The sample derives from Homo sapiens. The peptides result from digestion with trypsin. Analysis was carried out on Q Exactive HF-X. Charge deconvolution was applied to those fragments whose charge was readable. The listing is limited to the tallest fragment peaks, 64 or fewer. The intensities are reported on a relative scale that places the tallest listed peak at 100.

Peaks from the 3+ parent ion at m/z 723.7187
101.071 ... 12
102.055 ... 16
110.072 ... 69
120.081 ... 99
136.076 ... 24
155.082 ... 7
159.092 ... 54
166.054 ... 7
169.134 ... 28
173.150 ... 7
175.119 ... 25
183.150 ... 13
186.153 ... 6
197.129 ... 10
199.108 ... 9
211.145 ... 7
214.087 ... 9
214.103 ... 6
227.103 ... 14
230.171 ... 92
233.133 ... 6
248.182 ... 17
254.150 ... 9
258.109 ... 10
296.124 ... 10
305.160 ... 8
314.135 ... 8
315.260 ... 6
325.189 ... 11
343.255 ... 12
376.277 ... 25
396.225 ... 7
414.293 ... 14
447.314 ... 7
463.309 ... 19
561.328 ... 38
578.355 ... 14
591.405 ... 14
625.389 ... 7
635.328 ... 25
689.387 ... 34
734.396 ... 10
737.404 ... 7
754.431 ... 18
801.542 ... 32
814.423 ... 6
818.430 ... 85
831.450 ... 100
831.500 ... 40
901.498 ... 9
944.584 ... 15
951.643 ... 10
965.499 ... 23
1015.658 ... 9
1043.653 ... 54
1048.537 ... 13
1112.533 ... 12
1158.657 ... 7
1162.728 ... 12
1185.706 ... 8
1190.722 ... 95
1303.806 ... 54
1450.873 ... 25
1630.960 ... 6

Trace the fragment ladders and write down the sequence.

Neutral precursor mass: 2168.134 Da, from m/z 723.7187 at charge 3+.

Stepping through the y ions from the C-terminus, beginning from water plus a proton (19.018):
y1 175.119: +156.101 = R
y(n) 635.328: +460.209 = residues not identified by this step
y(n) 734.396: +99.068 = V
y(n) 831.450: +97.054 = P
Mass difference, last y ion to MH+: 1337.69 = residues not identified by this step

The b ions, taken from the N-terminus, build up from a proton (1.007):
b1 343.255: +342.248 = L/I with the terminal +229.16
b2 414.293: +71.038 = A
b3 561.328: +147.035 = M(+15.99)
b4 689.387: +128.059 = Q
b5 818.430: +129.043 = E
b6 965.499: +147.069 = F
b7 1112.533: +147.034 = M(+15.99)

Joining the ladders at b 1112.533 and y 831.450: 226.17 = a gap consistent with L/I + L/I

Partial sequence: [TMT6plex]-LAM[Oxidation]QEFM[Oxidation][226.17]PV[460.209]R. Mass does not tell L from I, so L stands for either.

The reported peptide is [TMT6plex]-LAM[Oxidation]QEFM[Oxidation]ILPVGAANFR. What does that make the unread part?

Gap 226.17 -> IL (226.168)
Gap 460.209 -> GAANF (460.207)
The whole peptide comes to 2168.133 Da, against 2168.134 measured.

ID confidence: 0.99
Peak assignments:
- y8, 831.450
- F immonium, 120.081
- tag ion, 230.171
- b5, 818.430
- b3, 561.328
- b4, 689.387
- y1, 175.119
- y6, 635.328
- b6, 965.499
- b5-CH4SO, 754.431
- E immonium, 102.055
- b2, 414.293
- b7-CH4SO, 1048.537
- b7, 1112.533
- Q immonium, 101.071
- b1, 343.255
- int(PVGA), 325.189
- y7, 734.396
- int(PVG), 254.150
- b6-CH4SO, 901.498
- y2-NH3, 305.160
- b4-CH4SO, 625.389
- int(PVGAA), 396.225
- y8-NH3, 814.423
- a1, 315.260